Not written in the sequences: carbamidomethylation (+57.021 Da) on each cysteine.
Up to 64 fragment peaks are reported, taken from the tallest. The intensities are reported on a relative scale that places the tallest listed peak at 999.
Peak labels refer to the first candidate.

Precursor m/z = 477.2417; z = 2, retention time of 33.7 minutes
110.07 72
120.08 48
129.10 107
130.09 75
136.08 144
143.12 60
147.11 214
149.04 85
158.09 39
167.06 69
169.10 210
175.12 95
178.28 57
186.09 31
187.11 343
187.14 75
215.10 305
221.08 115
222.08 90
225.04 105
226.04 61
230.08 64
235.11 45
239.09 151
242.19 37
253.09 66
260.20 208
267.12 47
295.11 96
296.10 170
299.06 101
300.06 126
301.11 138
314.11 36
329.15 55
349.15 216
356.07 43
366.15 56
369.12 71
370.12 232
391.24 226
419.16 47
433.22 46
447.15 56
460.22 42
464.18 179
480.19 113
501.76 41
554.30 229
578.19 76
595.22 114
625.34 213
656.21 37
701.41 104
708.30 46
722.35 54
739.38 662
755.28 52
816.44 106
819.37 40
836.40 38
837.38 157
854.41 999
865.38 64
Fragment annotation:
147.11 → y1 +K
260.20 → y2 +I
391.24 → y3 +M
554.30 → y4 +Y
625.34 → y5 +A
739.38 → y6 +N
854.41 → y7 +D
215.10 → b2 +VD
329.15 → b3 +N
129.10 → y1-H2O
130.09 → y1-NH3
242.19 → y2-H2O
722.35 → y6-NH3
836.40 → y7-H2O
837.38 → y7-NH3
187.11 → a2
158.09 → int. NA-CO
186.09 → int. NA
230.08 → int. DN
235.11 → int. AY
301.11 → int. DNA
349.15 → int. NAY
366.15 → int. AYM
464.18 → int. DNAY
480.19 → int. NAYM
136.08 → imm Y
Proposed peptides:
#1 VDNAYMIK	very strong, 99%
Mods: none
Formula: C42H68N10O13S
Intensity explained: 61%
Cleavages seen: 7 of 7
Protein match: Keratin, type II cytoskeletal 2 epidermal (KRT2, P35908)
Position in protein: 289-296
Organism: Homo sapiens
Cleavage: one end was not made by the enzyme
Order not shown by the fragments: none

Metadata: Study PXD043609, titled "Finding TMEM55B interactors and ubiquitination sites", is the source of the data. Origin (species): Homo sapiens. Experimental condition: strain: U2OS; material: cells; genotype: overexpression of TMEM55B-GFP; extract: GFP immunoprecipitation, gel bands. The protein sample was treated with trypsin for digestion. How were the spectra acquired? On Orbitrap Fusion Lumos, using HCD.